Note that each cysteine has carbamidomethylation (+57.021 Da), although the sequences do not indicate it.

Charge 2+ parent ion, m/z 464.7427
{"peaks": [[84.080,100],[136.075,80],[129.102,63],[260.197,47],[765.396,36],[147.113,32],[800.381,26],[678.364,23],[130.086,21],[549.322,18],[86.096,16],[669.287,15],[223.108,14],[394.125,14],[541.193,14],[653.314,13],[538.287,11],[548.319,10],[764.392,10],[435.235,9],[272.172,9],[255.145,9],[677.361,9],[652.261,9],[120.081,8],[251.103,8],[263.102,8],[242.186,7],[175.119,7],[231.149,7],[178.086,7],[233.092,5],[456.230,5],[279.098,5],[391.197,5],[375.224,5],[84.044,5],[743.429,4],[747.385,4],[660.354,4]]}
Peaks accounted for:
84.080,imm K-NH3
86.096,imm L/I
120.081,imm F
129.102,y1-H2O
130.086,y1-NH3
136.075,imm Y
147.113,y1
242.186,y2-H2O
260.197,y2
263.102,int(FD)
279.098,int(DY)
375.224,y3
391.197,b3
394.125,int(DYD)
456.230,precursor-NH3++
538.287,y4
541.193,int(FDYD)
652.261,b5-NH3
653.314,y5
669.287,b5
800.381,y6
Call: KFDYDLK
Match probability: 0.99
Calculated monoisotopic mass: 927.4702 Da | Matched intensity: 72% | Protein: Protein root UVB sensitive 6 (KIW84_040022, A0A9D4X413) | Residues: 191-197 | Protein's organism: Pisum sativum | Precursor neutral mass: 927.471 Da
Probably mixed in: YSEIYPR, charge 2, m/z 464.23; its peaks: y1 175.119, b2 251.103, y2 272.172, y3 435.235, y4 548.319, y5 677.361, y6 764.392

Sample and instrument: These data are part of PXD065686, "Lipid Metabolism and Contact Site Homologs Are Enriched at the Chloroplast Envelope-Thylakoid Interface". Organism of origin: Lathyrus oleraceus. Recorded for this sample: material: chloroplast membrane fraction; extract: sucrose gradient membrane fraction, in-gel tryptic digest. Peptides were produced with trypsin as the protease. Data were collected on Orbitrap Eclipse.